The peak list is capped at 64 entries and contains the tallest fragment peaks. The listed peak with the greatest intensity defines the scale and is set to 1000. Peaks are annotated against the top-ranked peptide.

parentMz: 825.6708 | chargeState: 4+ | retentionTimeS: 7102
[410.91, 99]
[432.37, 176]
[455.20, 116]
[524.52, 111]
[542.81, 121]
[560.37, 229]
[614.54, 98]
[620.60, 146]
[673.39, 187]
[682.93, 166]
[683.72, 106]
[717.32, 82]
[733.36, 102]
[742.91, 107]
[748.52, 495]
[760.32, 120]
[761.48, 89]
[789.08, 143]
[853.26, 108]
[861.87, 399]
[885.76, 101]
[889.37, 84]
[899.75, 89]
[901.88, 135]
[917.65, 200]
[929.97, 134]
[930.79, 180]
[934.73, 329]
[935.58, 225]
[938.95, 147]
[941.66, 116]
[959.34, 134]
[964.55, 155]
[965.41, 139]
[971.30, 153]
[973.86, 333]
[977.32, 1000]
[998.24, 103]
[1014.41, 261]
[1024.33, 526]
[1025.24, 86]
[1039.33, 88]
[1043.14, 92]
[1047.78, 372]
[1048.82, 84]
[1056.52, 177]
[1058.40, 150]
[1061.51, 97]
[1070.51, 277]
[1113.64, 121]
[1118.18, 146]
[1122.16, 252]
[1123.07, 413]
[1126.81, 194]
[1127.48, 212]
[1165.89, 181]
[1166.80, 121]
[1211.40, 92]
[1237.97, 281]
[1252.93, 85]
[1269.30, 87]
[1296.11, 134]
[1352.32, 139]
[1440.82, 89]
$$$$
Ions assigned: 410.91 [y6++] | 432.37 [y3] | 524.52 [y8++] | 560.37 [y4] | 673.39 [y5] | 861.87 [y15++] | 917.65 [y7-NH3] | 930.79 [y16++] | 934.73 [y7] | 935.58 [y7 isotope] | 973.86 [y17++] | 977.32 [y27+++] | 1024.33 [y18++] | 1047.78 [y8] | 1048.82 [y8 isotope] | 1056.52 [b10] | 1070.51 [b21++] | 1118.18 [b22-H2O++] | 1123.07 [y20++] | 1127.48 [b22++] | 1296.11 [y24++] | 1352.32 [y25++] | 1440.82 [b14]
Peptide: KIEPELDGSSPVTSHDSSTN[Deamidated]GLINFIKQER
Probability: 75%
Alternatives: nothing close
Observed mass: 3298.654 Da

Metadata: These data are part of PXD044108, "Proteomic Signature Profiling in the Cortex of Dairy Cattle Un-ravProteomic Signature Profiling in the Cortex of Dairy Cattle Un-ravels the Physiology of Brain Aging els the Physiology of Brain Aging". The analysed material came from Bos taurus. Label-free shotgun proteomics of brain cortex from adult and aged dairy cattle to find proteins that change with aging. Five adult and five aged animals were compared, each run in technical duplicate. Peptides were produced with trypsin as the protease. Fragment spectra were generated by CID and measured on LTQ Orbitrap. The fragment scans are low resolution (about ±0.5 m/z).